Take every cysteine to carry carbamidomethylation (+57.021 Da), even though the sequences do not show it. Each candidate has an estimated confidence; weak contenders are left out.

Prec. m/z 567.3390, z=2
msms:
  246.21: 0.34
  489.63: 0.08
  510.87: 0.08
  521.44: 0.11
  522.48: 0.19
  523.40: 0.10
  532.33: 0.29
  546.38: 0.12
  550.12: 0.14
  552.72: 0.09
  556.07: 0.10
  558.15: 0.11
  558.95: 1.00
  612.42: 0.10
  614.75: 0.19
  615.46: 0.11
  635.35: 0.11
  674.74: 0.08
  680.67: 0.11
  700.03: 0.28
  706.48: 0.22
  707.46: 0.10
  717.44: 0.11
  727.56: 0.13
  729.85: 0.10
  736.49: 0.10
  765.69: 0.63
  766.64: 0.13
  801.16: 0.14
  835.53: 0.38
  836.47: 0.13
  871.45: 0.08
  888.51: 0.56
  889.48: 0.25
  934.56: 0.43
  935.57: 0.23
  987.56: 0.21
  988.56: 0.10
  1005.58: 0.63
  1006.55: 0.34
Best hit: KAVEALFEVK
ID confidence: secure, 99%
PTMs: none
Chemical formula: C53H88N12O15
Precursor mass error: +12.5 ppm
Cleavages seen: 8 of 9
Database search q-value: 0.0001
Order not fixed by the main ion series: F7-E8
Labelled peaks: {"246.21": "y2", "612.42": "b6", "635.35": "y5", "706.48": "y6", "707.46": "y6+i", "835.53": "y7", "836.47": "y7+i", "871.45": "b8-NH3", "888.51": "b8", "889.48": "b8+i", "934.56": "y8", "935.57": "y8+i", "987.56": "b9", "1005.58": "y9", "1006.55": "y9+i"}

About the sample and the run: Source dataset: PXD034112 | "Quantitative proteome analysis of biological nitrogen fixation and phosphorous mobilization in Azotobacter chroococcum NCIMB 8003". Conditions of this sample: organism: Azotobacter chroococcum; strain: NCIMB 8003; material: cells. Digest: trypsin. Measured on Orbitrap Fusion (CID). Fragment masses are of low resolution, good to about 0.5 m/z.